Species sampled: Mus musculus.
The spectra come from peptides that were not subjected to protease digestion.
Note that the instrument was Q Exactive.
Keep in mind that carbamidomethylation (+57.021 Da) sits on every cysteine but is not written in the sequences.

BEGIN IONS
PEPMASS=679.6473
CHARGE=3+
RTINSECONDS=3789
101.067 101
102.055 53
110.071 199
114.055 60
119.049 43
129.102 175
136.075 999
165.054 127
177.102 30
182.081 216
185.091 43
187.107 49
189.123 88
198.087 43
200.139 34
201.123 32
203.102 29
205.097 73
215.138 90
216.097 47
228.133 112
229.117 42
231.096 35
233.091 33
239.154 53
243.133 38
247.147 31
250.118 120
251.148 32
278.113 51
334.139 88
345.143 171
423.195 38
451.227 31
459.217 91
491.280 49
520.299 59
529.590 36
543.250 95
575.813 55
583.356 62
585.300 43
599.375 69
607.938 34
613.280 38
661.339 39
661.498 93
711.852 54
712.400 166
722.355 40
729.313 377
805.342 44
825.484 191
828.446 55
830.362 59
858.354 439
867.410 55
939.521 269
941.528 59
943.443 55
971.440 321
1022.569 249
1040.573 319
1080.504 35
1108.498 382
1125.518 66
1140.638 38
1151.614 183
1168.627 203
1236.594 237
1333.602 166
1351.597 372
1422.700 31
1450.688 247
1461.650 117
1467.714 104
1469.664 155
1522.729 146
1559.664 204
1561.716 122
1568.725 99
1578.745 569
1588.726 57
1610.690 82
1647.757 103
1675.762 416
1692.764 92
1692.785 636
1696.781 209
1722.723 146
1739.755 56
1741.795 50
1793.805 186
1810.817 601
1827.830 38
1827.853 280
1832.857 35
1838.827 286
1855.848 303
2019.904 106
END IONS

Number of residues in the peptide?
The peptide is 17 residues long.

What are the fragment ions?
{"182.08": "y1+ +Y", "345.14": "y2+ +Y", "114.06": "b1+ +[+42.0106]-A", "185.09": "b2+ +A", "543.25": "b5+ +SRD", "729.31": "b7+ +AD", "858.35": "b8+ +E", "971.44": "b9+ +I", "1108.50": "b10+ +H", "1236.59": "b11+ +K", "1450.69": "b13+ +DV", "1578.75": "b14+ +Q", "1692.79": "b15+ +N", "1855.85": "b16+ +Y", "1333.60": "b12-H2O+", "1561.72": "b14-NH3+", "1675.76": "b15-NH3+", "1838.83": "b16-NH3+", "830.36": "a8+", "943.44": "a9+", "1080.50": "a10+", "1422.70": "a13+", "1827.85": "a16+", "200.14": "int. VQ-CO", "215.14": "int. EI-CO", "228.13": "int. VQ", "243.13": "int. EI", "250.12": "int. NY-CO", "251.15": "int. IH", "278.11": "int. NY", "102.06": "E immonium", "110.07": "H immonium", "136.08": "Y immonium"}

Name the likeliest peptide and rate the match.
[+42.0106]-AASRDADEIHKDVQNYY - very strong, 99%

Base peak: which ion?
Assignment for m/z 136.075: Y immonium, i.e. the immonium ion of tyrosine.

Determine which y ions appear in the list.
y1 and y2.